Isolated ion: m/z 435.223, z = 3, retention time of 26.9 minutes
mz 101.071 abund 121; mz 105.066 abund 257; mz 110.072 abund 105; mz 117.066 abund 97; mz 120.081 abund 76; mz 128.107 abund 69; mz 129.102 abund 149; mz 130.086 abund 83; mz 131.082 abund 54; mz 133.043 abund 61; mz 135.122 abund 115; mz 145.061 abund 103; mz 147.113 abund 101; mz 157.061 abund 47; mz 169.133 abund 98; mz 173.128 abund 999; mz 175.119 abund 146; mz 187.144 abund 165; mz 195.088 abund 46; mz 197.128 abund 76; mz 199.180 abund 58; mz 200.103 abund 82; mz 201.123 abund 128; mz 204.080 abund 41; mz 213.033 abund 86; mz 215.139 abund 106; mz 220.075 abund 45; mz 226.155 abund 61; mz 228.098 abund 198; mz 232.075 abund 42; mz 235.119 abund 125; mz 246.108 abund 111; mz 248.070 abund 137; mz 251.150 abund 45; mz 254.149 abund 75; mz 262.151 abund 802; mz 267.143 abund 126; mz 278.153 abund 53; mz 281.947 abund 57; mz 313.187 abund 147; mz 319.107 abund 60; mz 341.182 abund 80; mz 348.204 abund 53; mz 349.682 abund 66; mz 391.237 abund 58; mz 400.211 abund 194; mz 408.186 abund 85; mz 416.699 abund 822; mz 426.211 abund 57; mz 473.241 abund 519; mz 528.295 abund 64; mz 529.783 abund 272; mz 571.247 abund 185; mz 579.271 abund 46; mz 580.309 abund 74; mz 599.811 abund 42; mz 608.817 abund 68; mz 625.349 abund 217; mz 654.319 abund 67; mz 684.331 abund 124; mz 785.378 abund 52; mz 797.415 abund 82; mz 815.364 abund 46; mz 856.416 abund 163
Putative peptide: SGTLLPSDRDSR, probability 99%
PTMs: none; Chemical formula: C52H90N18O21; Calculated mass: 1302.6528 Da; Explained intensity: 42%; Species: Mus musculus
Fragment ions:
mz 101.071 abund 121 n/a; mz 105.066 abund 257 n/a; mz 110.072 abund 105 n/a; mz 117.066 abund 97 a2; mz 120.081 abund 76 n/a; mz 128.107 abund 69 n/a; mz 129.102 abund 149 n/a; mz 130.086 abund 83 n/a; mz 131.082 abund 54 n/a; mz 133.043 abund 61 n/a; mz 135.122 abund 115 n/a; mz 145.061 abund 103 b2; mz 147.113 abund 101 n/a; mz 157.061 abund 47 n/a; mz 169.133 abund 98 n/a; mz 173.128 abund 999 n/a; mz 175.119 abund 146 y1; mz 187.144 abund 165 n/a; mz 195.088 abund 46 n/a; mz 197.128 abund 76 n/a; mz 199.180 abund 58 n/a; mz 200.103 abund 82 n/a; mz 201.123 abund 128 n/a; mz 204.080 abund 41 n/a; mz 213.033 abund 86 n/a; mz 215.139 abund 106 n/a; mz 220.075 abund 45 n/a; mz 226.155 abund 61 n/a; mz 228.098 abund 198 b3-H2O; mz 232.075 abund 42 n/a; mz 235.119 abund 125 n/a; mz 246.108 abund 111 b3; mz 248.070 abund 137 n/a; mz 251.150 abund 45 n/a; mz 254.149 abund 75 n/a; mz 262.151 abund 802 y2; mz 267.143 abund 126 y4(2+); mz 278.153 abund 53 n/a; mz 281.947 abund 57 n/a; mz 313.187 abund 147 n/a; mz 319.107 abund 60 n/a; mz 341.182 abund 80 b4-H2O; mz 348.204 abund 53 n/a; mz 349.682 abund 66 n/a; mz 391.237 abund 58 n/a; mz 400.211 abund 194 n/a; mz 408.186 abund 85 y7-NH3(2+); mz 416.699 abund 822 y7(2+); mz 426.211 abund 57 n/a; mz 473.241 abund 519 y8(2+); mz 528.295 abund 64 n/a; mz 529.783 abund 272 y9(2+); mz 571.247 abund 185 int. PSDRD; mz 579.271 abund 46 n/a; mz 580.309 abund 74 y10(2+); mz 599.811 abund 42 y11-H2O(2+); mz 608.817 abund 68 y11(2+); mz 625.349 abund 217 n/a; mz 654.319 abund 67 n/a; mz 684.331 abund 124 n/a; mz 785.378 abund 52 n/a; mz 797.415 abund 82 n/a; mz 815.364 abund 46 y7-NH3; mz 856.416 abund 163 n/a

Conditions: The sample was obtained from Mus musculus. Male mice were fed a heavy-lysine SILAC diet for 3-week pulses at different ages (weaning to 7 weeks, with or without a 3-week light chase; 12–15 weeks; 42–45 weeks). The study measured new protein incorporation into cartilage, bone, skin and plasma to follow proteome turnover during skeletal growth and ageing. Recorded for this sample: treatment: pulsed SILAC heavy lysine diet. Digestion protease: trypsin. Precursor fragmentation: HCD.